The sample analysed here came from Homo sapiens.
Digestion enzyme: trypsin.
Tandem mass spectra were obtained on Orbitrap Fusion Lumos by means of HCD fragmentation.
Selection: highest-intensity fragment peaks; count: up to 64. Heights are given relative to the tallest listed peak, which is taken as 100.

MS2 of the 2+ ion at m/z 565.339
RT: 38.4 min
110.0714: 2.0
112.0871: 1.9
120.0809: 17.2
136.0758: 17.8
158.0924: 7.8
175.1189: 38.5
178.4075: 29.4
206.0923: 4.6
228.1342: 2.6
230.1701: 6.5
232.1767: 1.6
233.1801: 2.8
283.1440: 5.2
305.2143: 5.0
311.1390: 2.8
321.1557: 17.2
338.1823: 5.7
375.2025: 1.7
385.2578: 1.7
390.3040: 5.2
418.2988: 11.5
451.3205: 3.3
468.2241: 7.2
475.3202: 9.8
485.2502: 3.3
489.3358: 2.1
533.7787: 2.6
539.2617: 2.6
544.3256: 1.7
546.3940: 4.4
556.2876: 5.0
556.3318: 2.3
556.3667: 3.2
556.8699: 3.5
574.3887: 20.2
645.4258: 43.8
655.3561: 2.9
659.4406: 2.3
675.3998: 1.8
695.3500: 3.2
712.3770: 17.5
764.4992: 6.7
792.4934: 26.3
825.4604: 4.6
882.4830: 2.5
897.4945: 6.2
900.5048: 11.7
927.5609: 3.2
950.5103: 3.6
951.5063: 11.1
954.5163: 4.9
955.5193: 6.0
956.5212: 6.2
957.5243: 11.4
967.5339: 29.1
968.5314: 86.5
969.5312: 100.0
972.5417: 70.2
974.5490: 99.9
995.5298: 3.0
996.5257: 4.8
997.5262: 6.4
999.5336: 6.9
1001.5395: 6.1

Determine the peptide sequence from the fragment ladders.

Taking the precursor at m/z 565.339 with its charge of 2+, we get a neutral mass of 1128.663 Da.

In the y series, reading runs from the C-terminus and begins at water plus a proton (19.018):
y1 175.1189: +156.1011 = R
y2 338.1823: +163.0634 = Y
y3 485.2502: +147.0679 = F
y4 556.2876: +71.0374 = A
y5 655.3561: +99.0685 = V
y6 712.3770: +57.0209 = G
Last y -> MH+ (whole peptide): 417.29 = L/I with the terminal +304.21

b ladder, starting at 1.007 for a proton, read from the N-terminus:
b1 418.2988: +417.2915 = L/I with the terminal +304.21
b2 475.3202: +57.0214 = G
b3 574.3887: +99.0685 = V
b4 645.4258: +71.0371 = A
b5 792.4934: +147.0676 = F
What remains between the final b ion and the whole peptide (MH+, less water)? 319.17 = tentatively R + Y, order unknown

Matched to (+304.21)-LGVAFYR, 1128.662 Da calc. These steps cannot tell L from I.

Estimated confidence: very strong
Peak identities: 175.1189 -> y(1); 338.1823 -> y(2); 485.2502 -> y(3); 556.2876 -> y(4); 655.3561 -> y(5); 712.3770 -> y(6); 418.2988 -> b(1); 475.3202 -> b(2); 574.3887 -> b(3); 645.4258 -> b(4); 792.4934 -> b(5); 158.0924 -> y(1)-NH3; 321.1557 -> y(2)-NH3; 468.2241 -> y(3)-NH3; 539.2617 -> y(4)-NH3; 695.3500 -> y(6)-NH3; 390.3040 -> a(1); 546.3940 -> a(3); 764.4992 -> a(5); 556.3318 -> parent-H2O^2; 228.1342 -> internal GVA; 375.2025 -> internal GVAF; 112.0871 -> imm R-NH3; 120.0809 -> imm F; 136.0758 -> imm Y; 305.2143 -> intact tag